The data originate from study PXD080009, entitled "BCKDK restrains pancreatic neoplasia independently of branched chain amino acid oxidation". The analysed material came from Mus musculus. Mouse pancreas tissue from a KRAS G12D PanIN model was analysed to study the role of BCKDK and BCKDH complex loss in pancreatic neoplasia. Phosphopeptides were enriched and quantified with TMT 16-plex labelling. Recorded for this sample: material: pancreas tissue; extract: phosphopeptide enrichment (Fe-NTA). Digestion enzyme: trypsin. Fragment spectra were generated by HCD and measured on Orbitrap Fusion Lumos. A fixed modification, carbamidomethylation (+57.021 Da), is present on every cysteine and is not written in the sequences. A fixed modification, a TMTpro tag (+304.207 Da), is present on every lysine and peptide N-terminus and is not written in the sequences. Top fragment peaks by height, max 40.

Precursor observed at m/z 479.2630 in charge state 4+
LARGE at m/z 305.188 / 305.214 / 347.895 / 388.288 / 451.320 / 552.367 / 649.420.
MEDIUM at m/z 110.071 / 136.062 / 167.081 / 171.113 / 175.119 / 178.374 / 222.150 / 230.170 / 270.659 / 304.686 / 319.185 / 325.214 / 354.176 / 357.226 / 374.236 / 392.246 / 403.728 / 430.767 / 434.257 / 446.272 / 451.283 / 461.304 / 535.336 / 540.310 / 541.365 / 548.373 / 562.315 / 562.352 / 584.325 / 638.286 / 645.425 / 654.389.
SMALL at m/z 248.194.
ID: S(+79.97)PS(+79.97)PKPTK (firm, 99%)
PTMs: phosphorylation on S1 and phosphorylation on S3
Theoretical neutral mass: 1913.0246 Da
Cleavages seen: 4 of 7
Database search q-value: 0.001
Species: Mus musculus
Peak annotations: 305.214 (cleaved tag) | 325.214 (y3++) | 451.320 (y1+) | 535.336 (y2-NH3+) | 541.365 (y4++) | 552.367 (y2+) | 584.325 (b5-H3PO4++) | 638.286 (b3-H3PO4+) | 649.420 (y3+)